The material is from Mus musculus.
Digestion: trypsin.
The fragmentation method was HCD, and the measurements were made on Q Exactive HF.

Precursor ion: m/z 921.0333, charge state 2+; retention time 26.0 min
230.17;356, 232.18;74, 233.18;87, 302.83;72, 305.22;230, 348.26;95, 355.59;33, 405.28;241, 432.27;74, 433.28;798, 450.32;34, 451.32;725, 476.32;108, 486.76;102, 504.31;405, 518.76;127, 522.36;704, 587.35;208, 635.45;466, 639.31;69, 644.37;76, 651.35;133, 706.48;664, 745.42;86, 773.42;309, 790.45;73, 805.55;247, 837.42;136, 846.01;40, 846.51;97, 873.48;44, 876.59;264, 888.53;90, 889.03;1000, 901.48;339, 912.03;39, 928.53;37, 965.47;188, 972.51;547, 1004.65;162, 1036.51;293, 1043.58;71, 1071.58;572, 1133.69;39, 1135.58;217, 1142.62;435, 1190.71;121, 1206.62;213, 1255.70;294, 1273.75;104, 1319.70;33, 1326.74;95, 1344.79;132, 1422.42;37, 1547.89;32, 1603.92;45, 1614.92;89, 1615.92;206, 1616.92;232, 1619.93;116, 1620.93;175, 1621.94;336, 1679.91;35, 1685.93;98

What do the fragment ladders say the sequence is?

Taking the precursor at m/z 921.0333 with its charge of 2+, we get a neutral mass of 1840.052 Da.

y series read C-terminus first; origin at water plus a proton (19.018):
y1 451.32: +432.30 = K(+304.21)
y2 522.36: +71.04 = A
y3 635.45: +113.09 = L/I
y4 706.48: +71.03 = A
y5 805.55: +99.07 = V
y6 876.59: +71.04 = A
y7 1004.65: +128.06 = Q
y8 1133.69: +129.04 = E
y9 1190.71: +57.02 = G
MH+ exceeds the last y ion by 650.35, corresponding to a stretch that the mass alone does not identify

b series, read from the N-terminus, beginning at a proton (1.007):
b1 433.28: +432.27 = Q with the terminal +304.21
b2 504.31: +71.03 = A
b3 651.35: +147.04 = M(+15.99)
b? 837.42: +186.07 = a gap, perhaps W, or A + D, or E + G
b? 965.47: +128.05 = Q
b? 1036.51: +71.04 = A
b? 1135.58: +99.07 = V
b? 1206.62: +71.04 = A
b? 1319.70: +113.08 = L/I
What remains between the final b ion and the whole peptide (MH+, less water)? 503.35 = a gap, perhaps A + K(+304.21)

For the matched peptide, [TMTpro]-QAM[Oxidation]GEQAVALAK[TMTpro], the calculated mass is 1840.037 Da. The mass differences alone cannot distinguish L from I.

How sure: confident
What each peak is:
- 305.22: intact tag
- 405.28: a1
- 433.28: b1
- 451.32: y1
- 476.32: a2
- 504.31: b2
- 522.36: y2
- 587.35: y9-NH3++
- 635.45: y3
- 644.37: b4-CH4SO
- 651.35: b3
- 706.48: y4
- 773.42: b5-CH4SO
- 805.55: y5
- 837.42: b5
- 876.59: y6
- 889.03: parent-CH4SO++
- 901.48: b6-CH4SO
- 912.03: parent-H2O++
- 965.47: b6
- 972.51: b7-CH4SO
- 1004.65: y7
- 1036.51: b7
- 1071.58: b8-CH4SO
- 1133.69: y8
- 1135.58: b8
- 1142.62: b9-CH4SO
- 1190.71: y9
- 1206.62: b9
- 1255.70: b10-CH4SO
- 1273.75: y10-CH4SO
- 1319.70: b10
- 1326.74: b11-CH4SO
- 1344.79: y11-CH4SO